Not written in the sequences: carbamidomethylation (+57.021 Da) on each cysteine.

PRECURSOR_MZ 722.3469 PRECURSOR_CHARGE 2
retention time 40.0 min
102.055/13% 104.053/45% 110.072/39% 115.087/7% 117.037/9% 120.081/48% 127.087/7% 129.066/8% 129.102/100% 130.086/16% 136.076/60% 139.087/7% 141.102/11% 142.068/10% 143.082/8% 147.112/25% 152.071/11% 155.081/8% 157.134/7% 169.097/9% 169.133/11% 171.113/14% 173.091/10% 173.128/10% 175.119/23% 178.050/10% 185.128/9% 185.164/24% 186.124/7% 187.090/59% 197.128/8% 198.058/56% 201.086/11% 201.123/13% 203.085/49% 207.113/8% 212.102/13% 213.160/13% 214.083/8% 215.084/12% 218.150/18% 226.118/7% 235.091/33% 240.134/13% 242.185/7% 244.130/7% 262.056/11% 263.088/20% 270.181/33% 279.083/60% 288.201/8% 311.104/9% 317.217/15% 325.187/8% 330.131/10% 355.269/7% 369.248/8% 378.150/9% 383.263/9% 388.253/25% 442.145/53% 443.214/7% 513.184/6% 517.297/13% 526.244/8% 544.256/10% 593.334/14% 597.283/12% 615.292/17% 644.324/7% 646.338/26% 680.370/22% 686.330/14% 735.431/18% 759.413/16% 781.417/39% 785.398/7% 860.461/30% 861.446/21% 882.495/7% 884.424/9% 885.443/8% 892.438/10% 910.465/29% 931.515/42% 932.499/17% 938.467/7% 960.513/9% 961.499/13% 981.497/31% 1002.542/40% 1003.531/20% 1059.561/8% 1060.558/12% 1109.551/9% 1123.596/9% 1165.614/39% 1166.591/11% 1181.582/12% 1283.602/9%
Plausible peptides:
1) MM(ox)YAATIEEAVAK [70%]
2) M(ox)MYAATIEEAVAK [30%]
The site of the modification is ambiguous.
Matched peaks under the best match: 147.112 (y(1)+) | 218.150 (y(2)+) | 317.217 (y(3)+) | 388.253 (y(4)+) | 517.297 (y(5)+) | 646.338 (y(6)+) | 759.413 (y(7)+) | 860.461 (y(8)+) | 931.515 (y(9)+) | 1002.542 (y(10)+) | 1165.614 (y(11)+) | 279.083 (b(2)+) | 442.145 (b(3)+) | 513.184 (b(4)+) | 129.102 (y(1)-H2O+) | 130.086 (y(1)-NH3+) | 201.123 (y(2)-NH3+) | 215.084 (b(2)-CH4SO+) | 378.150 (b(3)-CH4SO+) | 226.118 (internal AAT-H2O) | 244.130 (internal AAT) | 330.131 (internal EEA) | 443.214 (internal IEEA) | 102.055 (E immonium) | 104.053 (M immonium) | 136.076 (Y immonium)

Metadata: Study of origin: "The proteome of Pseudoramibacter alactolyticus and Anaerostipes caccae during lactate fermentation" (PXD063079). The study's record names Anaerostipes caccae and Pseudoramibacter alactolyticus. The sample: material: cells; time: mid-exponential phase. Peptides were generated by digestion with trypsin. MS2 spectra: HCD, acquired on Q Exactive.